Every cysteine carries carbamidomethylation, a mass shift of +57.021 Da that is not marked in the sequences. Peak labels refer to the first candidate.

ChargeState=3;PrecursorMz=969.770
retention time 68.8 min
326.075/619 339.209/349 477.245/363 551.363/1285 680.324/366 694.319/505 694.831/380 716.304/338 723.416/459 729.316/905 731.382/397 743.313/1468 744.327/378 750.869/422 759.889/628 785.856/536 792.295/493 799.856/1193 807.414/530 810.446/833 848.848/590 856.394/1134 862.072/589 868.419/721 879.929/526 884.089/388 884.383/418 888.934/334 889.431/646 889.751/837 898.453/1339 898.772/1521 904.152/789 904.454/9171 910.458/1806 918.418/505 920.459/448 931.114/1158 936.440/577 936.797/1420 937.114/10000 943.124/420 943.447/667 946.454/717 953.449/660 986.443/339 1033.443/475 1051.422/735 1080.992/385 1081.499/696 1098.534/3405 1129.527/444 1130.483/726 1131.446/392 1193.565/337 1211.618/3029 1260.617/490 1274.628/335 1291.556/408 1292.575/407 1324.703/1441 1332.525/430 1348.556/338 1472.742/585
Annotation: y3 = 339.209 | y5 = 551.363 | y7 = 723.416 | y13^2+ = 731.382 | b12-H3PO4^2+ = 743.313 | y14^2+ = 759.889 | b12^2+ = 792.295 | b13-H3PO4^2+ = 799.856 | y8 = 810.446 | b13^2+ = 848.848 | b14-H3PO4^2+ = 856.394 | y16-H2O^2+ = 879.929 | y16^2+ = 888.934 | y16^2+ iso1 = 889.431 | b7-H3PO4 = 918.418 | p-H3PO4^3+ = 937.114 | y17^2+ = 946.454 | b8-H3PO4 = 1033.443 | y10-NH3 = 1081.499 | y10 = 1098.534 | b8 = 1131.446 | y11 = 1211.618 | b10-H3PO4 = 1291.556 | y12 = 1324.703 | b11-H3PO4 = 1348.556
ID: R[+6.0201]T[+79.9663]R[+6.0201]S[+79.9663]VEDDEEGHLICQSGDVLSAR[+6.0201], 90%
Modified residues: a heavy SILAC label on R1, phosphorylation on T2, a heavy SILAC label on R3, phosphorylation on S4 and a heavy SILAC label on R24
Monoisotopic mass: 2906.2765 Da
Explained intensity: 49%
Cleavages seen: 11 of 23
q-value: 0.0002
From protein: Dual specificity protein kinase CLK1 (CLK1, P49759)
Position in protein: 137-160
Taxon: Homo sapiens
Precursor neutral mass: 2906.288 Da
Order taken from the database: R1-D7, C15-Q16, G18-D19, V20-L21, S22-R24

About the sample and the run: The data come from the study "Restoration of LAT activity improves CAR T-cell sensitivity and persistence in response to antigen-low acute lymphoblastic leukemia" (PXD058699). This sample is of Homo sapiens origin. Recorded for this sample: strain: Jurkat (CD22BBz CAR clone) co-incubated with NALM6; material: cells; time: 15 min co-incubation; extract: phosphopeptides (TiO2 and Fe-NTA enrichment); fraction: high pH fraction 11. The peptides come from proteins digested with trypsin. Spectra from Q Exactive HF-X, fragmentation method HCD.